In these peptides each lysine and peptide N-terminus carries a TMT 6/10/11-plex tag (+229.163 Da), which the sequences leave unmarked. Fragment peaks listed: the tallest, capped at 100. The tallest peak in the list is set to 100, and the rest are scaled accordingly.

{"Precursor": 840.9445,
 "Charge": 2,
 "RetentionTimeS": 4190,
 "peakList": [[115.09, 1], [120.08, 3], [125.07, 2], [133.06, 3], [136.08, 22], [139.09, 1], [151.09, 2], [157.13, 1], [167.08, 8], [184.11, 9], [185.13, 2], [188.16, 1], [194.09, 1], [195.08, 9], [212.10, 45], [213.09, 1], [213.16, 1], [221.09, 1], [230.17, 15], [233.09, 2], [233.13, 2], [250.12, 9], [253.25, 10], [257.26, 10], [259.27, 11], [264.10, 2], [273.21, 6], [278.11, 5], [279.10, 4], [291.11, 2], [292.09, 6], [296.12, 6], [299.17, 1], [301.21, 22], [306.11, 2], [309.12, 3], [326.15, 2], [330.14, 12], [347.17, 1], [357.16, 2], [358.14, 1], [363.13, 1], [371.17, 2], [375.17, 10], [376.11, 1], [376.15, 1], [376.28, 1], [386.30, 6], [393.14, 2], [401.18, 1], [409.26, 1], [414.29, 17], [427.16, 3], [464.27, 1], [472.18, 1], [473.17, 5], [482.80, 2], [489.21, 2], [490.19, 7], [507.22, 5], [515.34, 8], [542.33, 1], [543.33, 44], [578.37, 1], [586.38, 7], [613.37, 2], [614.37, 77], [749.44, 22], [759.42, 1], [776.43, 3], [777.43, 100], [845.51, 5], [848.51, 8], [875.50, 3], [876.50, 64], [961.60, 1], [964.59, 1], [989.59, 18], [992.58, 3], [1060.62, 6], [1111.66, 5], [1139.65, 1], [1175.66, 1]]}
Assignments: 133.06 (y1 +N), 296.12 (y2 +Y), 507.22 (y4 +PN), 301.21 (b1 +A), 414.29 (b2 +I), 543.33 (b3 +E), 614.37 (b4 +A), 777.43 (b5 +Y), 876.50 (b6 +V), 989.59 (b7 +L), 1060.62 (b8 +A), 278.11 (y2-H2O), 279.10 (y2-NH3), 393.14 (y3-NH3), 489.21 (y4-H2O), 490.19 (y4-NH3), 759.42 (b5-H2O), 273.21 (a1), 386.30 (a2), 515.34 (a3), 586.38 (a4), 749.44 (a5), 848.51 (a6), 961.60 (a7), 157.13 (internal LA-CO), 184.11 (internal NP-CO), 185.13 (internal LA), 212.10 (internal NP), 213.16 (internal VL), 299.17 (internal LAN), 326.15 (internal NPN), 375.17 (internal PNY), 136.08 (imm. Y), 230.17 (tag ion)
Assignment: AIEAYVLANPNYN - 0.99
Share of listed intensity explained: 78%
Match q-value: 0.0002
Neutral mass: 1679.874 Da

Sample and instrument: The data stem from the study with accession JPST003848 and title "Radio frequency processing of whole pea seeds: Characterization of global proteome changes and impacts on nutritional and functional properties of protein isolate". The sample material stems from Lathyrus oleraceus subsp. oleraceus. Sample conditions: material: seed protein isolate. For digestion, trypsin was used. Instrument | Q Exactive.